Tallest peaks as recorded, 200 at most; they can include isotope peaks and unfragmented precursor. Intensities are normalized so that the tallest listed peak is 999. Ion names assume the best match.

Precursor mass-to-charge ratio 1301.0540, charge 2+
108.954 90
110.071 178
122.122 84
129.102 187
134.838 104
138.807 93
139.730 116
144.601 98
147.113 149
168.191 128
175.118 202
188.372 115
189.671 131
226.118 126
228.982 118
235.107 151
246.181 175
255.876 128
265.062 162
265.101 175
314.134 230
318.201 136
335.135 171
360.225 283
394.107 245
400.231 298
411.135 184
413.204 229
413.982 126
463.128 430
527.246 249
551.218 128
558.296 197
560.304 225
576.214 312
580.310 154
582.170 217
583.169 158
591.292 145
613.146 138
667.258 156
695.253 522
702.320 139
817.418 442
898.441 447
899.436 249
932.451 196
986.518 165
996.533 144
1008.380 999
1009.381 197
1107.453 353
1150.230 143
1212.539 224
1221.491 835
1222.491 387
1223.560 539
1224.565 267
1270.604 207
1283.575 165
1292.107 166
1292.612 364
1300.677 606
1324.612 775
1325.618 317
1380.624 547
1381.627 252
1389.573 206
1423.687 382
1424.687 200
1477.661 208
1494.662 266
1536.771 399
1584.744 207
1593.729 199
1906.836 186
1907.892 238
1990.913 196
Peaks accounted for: y1 +K (147.113), y2 +V (246.181), y3 +N (360.225), y5 +GY (580.310), y10 (1212.539), y11 +A (1283.575), y12 +P (1380.624), y13 +N (1494.662), y14 +V (1593.729), b4 (582.170), b5 +L (695.253), b8 +PTD (1008.380), b9 +V (1107.453), b10 +N (1221.491), b12 +PA (1389.573), y1-H2O (129.102), a5 (667.258), internal PTD (314.134), internal GYN (335.135), internal PTDV (413.204), internal PTDVN (527.246), b4 isotope (583.169), b8 isotope (1009.381), b10 isotope (1222.491), y12 isotope (1381.627)
Likeliest peptide: M(ox)YE(-h2o)C(cam)LPTDVNPAC(cam)TNEQGYNVK
Est. probability: 90%
Modified residues: oxidation on M1, dehydration on E3, carbamidomethylation on C4 and carbamidomethylation on C13 | Formula: C109H165N29O39S3 | Theoretical neutral mass: 2600.0982 Da | Precursor mass error: -1.8 ppm | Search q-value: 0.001 | Observed mass: 2600.093 Da | Stretches of unproven order: M1-C4, P6-D8, C13-Q17, G18-Y19

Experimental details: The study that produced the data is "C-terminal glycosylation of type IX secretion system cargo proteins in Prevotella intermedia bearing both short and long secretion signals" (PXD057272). The sample under study is from Prevotella intermedia ATCC 25611 = DSM 20706. Sample conditions: strain: ATCC 25611; medium: brain-heart infusion and tryptic soy broth with hemin, vitamin K and cysteine; time: 24 h growth. Cleaved with trypsin. Instrument of acquisition: Orbitrap Fusion Lumos.